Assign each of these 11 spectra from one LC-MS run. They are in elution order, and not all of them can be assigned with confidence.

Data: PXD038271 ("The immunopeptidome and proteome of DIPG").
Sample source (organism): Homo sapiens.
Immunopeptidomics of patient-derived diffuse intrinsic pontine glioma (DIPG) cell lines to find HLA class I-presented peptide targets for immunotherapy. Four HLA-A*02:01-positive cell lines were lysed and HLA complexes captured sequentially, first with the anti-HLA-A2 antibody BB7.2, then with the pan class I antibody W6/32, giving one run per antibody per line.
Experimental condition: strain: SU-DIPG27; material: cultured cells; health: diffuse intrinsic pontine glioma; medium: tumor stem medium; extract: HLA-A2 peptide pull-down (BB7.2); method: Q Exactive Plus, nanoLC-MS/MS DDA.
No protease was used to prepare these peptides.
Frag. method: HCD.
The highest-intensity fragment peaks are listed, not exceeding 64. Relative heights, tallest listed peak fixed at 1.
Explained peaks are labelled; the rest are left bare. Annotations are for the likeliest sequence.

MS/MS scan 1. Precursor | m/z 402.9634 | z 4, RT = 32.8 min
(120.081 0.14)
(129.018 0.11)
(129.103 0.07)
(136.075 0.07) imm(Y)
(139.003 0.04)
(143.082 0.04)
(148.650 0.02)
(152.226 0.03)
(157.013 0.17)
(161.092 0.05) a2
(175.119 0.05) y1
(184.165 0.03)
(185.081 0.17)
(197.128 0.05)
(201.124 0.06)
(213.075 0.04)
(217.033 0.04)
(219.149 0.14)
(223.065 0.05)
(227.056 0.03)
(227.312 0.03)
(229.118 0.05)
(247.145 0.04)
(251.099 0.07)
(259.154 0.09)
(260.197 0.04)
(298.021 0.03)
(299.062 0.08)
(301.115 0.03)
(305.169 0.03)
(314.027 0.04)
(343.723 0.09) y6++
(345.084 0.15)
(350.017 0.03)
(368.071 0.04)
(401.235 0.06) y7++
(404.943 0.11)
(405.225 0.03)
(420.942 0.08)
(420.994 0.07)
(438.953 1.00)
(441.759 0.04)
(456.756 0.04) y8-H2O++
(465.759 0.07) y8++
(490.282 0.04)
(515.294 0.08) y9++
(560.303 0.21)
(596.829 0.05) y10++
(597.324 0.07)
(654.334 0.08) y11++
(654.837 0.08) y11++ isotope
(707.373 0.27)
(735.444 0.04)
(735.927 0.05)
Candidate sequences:
- STIDYVEDGKGIRR (90%)
Theoretical neutral mass: 1607.8267 Da; Mass error: -1.4 ppm; Bonds covered: 7 of 13; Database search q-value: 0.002; Order not fixed by the main ion series: S1-I3, G9-R13

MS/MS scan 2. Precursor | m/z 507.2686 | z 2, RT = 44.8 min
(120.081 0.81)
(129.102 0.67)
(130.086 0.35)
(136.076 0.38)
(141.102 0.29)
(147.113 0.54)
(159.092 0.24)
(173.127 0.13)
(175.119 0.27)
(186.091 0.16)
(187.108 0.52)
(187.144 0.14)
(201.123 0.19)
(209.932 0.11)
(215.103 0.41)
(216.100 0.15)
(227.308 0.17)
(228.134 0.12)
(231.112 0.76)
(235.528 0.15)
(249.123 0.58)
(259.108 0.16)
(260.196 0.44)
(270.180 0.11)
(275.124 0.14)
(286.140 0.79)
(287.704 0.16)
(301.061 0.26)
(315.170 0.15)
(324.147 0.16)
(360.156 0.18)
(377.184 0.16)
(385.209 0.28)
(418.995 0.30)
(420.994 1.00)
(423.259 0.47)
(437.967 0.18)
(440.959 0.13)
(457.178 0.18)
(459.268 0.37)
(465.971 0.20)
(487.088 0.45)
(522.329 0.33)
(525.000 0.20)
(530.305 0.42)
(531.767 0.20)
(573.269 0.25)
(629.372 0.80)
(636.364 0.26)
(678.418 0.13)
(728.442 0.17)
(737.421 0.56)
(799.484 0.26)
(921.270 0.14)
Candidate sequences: none found

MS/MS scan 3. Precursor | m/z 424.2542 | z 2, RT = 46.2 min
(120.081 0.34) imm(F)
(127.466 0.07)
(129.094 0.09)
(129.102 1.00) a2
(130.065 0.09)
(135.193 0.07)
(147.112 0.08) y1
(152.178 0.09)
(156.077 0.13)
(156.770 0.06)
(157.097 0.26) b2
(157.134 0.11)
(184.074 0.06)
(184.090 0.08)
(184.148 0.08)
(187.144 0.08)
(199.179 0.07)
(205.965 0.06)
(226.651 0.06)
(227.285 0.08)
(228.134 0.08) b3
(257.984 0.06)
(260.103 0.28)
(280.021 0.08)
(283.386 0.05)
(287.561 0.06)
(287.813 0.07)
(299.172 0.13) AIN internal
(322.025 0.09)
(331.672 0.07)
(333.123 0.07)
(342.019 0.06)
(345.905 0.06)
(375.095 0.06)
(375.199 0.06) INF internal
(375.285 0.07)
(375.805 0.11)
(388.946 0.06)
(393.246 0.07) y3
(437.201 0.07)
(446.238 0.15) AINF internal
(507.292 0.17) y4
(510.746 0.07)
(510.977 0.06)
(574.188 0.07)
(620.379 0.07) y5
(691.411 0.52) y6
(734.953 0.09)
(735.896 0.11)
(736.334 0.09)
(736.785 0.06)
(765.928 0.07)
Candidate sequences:
- GVAINFVK (90%)
Theoretical neutral mass: 846.4963 Da; Mass error: -2.9 ppm; Bonds covered: 5 of 7; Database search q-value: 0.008; Order not fixed by the main ion series: G1-V2, F6-V7

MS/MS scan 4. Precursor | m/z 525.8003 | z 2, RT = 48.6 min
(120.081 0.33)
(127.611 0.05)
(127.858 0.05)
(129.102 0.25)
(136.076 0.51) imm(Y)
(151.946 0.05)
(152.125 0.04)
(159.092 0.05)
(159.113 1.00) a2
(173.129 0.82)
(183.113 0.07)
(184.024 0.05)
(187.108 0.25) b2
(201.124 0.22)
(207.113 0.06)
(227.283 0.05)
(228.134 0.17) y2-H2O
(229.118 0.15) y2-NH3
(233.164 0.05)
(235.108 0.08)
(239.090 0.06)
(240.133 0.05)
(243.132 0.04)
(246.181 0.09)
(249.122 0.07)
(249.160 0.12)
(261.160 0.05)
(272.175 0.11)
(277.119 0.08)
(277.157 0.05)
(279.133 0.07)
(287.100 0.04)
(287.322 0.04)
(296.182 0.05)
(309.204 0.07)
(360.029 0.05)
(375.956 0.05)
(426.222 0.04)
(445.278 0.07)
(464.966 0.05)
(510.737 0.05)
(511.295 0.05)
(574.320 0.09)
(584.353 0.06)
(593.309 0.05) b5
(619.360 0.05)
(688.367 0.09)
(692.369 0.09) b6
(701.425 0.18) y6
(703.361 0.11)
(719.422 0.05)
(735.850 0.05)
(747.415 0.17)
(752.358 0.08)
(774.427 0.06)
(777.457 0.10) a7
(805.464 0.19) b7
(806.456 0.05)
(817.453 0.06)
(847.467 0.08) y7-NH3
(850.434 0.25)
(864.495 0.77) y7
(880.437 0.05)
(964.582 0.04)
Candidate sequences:
- SVYSRVIQV (95%)
Theoretical neutral mass: 1049.5869 Da; Mass error: -0.9 ppm; Bonds covered: 5 of 8; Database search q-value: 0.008; Order not fixed by the main ion series: S1-V2, S4-R5, Q8-V9

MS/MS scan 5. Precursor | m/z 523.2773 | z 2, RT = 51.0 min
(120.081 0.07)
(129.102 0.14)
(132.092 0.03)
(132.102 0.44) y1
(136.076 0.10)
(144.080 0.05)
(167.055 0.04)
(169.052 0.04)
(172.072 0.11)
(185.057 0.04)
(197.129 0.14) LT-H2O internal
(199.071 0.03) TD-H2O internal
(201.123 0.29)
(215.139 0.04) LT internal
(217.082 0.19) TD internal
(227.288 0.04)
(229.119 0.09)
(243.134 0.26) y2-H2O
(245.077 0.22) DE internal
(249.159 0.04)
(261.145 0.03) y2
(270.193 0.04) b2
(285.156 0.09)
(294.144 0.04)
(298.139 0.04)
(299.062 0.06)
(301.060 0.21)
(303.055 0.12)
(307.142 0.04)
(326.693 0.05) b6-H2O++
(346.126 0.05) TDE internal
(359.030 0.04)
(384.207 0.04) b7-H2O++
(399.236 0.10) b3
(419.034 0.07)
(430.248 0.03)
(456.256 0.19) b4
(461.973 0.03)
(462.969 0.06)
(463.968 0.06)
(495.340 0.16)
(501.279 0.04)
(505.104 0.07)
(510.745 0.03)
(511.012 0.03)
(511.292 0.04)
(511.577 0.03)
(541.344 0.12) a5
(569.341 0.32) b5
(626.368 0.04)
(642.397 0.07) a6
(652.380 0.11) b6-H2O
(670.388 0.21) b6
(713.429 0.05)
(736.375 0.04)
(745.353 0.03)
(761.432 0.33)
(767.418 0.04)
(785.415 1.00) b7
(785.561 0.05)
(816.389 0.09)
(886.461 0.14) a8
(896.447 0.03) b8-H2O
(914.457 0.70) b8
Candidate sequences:
- RLEGLTDEI (99%)
Theoretical neutral mass: 1044.5451 Da; Mass error: -4.9 ppm; Bonds covered: 7 of 8; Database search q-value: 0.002; Order not fixed by the main ion series: R1-L2

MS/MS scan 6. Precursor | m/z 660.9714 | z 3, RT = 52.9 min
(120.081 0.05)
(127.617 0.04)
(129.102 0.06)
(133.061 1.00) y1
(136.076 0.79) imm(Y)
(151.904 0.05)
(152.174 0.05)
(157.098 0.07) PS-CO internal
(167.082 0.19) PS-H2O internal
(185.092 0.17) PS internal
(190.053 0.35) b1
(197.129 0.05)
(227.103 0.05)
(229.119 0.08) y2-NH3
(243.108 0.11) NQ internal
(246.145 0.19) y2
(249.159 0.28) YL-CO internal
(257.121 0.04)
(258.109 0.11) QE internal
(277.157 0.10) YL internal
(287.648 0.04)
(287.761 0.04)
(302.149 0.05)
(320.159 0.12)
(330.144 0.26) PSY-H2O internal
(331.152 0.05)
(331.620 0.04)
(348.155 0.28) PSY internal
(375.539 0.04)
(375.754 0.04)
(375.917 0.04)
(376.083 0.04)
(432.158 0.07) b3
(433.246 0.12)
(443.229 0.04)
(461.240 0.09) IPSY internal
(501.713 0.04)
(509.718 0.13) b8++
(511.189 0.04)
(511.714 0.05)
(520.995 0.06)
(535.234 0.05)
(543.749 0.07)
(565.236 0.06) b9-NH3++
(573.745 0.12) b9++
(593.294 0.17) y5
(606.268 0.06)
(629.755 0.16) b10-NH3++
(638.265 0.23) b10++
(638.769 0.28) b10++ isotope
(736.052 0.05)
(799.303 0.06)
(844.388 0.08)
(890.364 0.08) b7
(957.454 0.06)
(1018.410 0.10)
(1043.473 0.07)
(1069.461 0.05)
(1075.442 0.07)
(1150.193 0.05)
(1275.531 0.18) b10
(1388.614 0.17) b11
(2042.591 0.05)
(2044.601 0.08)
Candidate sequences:
- [Acetyl]-M[Oxidation]NQTDKNQQEIPSYLN (99%)
Theoretical neutral mass: 1979.8895 Da; Mass error: +1.5 ppm; Bonds covered: 9 of 15; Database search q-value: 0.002; Order not fixed by the main ion series: N2-Q3, T4-N7, P12-Y14

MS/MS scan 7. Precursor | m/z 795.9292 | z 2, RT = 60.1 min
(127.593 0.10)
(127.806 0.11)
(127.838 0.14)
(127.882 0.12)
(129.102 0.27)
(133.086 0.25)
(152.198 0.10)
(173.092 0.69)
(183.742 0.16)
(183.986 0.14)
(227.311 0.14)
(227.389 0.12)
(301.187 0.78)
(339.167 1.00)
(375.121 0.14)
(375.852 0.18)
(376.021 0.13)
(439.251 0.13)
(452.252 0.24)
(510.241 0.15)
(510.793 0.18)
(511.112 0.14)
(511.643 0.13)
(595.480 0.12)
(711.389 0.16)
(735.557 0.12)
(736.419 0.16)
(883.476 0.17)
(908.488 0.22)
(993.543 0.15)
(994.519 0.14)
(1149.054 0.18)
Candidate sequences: unidentified

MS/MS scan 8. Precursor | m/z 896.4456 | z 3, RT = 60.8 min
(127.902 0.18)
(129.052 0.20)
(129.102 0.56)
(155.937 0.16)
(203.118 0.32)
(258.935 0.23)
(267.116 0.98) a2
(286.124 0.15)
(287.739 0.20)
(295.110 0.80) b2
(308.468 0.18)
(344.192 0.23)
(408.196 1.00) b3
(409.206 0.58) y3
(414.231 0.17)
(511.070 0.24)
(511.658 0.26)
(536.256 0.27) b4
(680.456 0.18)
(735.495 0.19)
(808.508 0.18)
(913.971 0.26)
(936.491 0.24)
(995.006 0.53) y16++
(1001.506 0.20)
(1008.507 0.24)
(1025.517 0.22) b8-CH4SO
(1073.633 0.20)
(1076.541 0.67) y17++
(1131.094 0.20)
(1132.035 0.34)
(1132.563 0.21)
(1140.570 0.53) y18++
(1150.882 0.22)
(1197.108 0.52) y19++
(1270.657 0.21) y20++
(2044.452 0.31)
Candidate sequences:
- M[Oxidation]FLQYYLNEQGDRVYTLKKFD (90%)
Theoretical neutral mass: 2686.3101 Da; Mass error: +1.8 ppm; Bonds covered: 6 of 20; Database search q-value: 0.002; Order not fixed by the main ion series: Y6-K18, K19-D21

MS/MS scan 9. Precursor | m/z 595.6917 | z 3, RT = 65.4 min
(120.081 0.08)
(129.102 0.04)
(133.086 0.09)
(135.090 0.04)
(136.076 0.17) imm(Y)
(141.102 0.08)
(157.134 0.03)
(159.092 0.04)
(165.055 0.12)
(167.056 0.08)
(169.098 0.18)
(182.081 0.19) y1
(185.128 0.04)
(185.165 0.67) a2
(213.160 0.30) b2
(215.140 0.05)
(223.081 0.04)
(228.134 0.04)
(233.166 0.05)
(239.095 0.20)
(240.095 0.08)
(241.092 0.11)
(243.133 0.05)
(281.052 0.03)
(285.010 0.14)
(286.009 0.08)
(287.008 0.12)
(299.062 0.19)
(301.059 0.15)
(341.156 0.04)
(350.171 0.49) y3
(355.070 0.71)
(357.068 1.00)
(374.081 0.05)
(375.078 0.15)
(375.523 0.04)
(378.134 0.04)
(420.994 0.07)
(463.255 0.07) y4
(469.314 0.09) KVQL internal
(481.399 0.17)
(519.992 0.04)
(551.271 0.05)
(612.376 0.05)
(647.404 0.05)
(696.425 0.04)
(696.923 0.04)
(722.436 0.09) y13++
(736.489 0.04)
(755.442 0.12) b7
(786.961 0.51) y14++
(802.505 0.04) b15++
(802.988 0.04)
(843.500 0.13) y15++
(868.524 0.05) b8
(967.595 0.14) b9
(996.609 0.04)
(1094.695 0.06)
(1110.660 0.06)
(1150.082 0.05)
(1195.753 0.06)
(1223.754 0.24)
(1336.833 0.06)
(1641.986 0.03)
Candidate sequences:
- VLESVARIVKVQLPAY (98%)
Theoretical neutral mass: 1784.0560 Da; Mass error: -1.5 ppm; Bonds covered: 9 of 15; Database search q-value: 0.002; Order not fixed by the main ion series: S4-R7, K10-Q12, P14-A15

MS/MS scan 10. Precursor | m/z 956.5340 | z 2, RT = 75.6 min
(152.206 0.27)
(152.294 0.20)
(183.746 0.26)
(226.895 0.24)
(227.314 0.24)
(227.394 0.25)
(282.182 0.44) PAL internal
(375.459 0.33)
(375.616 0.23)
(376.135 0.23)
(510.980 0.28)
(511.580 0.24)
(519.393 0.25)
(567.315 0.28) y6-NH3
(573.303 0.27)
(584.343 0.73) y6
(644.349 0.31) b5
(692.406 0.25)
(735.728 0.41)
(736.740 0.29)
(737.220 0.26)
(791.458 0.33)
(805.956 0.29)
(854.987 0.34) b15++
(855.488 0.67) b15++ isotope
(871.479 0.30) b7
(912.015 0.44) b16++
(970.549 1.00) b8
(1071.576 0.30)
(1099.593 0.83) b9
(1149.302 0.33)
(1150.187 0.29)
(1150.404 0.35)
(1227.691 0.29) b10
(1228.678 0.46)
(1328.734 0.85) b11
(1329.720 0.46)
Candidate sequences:
- [Acetyl]-AQFVRNLVEKTPALVNA (99%)
Theoretical neutral mass: 1911.0578 Da; Mass error: -2.3 ppm; Bonds covered: 8 of 16; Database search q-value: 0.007; Order not fixed by the main ion series: A1-R5, N6-L7, P12-V15

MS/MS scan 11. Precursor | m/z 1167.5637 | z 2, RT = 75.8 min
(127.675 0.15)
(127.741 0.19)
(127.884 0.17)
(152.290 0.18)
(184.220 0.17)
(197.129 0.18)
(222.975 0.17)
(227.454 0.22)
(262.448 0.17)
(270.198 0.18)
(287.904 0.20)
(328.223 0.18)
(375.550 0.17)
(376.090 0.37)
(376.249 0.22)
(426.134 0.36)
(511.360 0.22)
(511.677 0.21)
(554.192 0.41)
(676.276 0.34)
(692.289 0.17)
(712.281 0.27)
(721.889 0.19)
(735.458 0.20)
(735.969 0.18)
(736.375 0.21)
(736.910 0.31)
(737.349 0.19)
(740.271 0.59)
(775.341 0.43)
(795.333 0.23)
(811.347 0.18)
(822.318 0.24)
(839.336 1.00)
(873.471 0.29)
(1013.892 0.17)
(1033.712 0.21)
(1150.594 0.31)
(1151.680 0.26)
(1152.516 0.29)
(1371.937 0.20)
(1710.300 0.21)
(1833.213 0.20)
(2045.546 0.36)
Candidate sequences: none found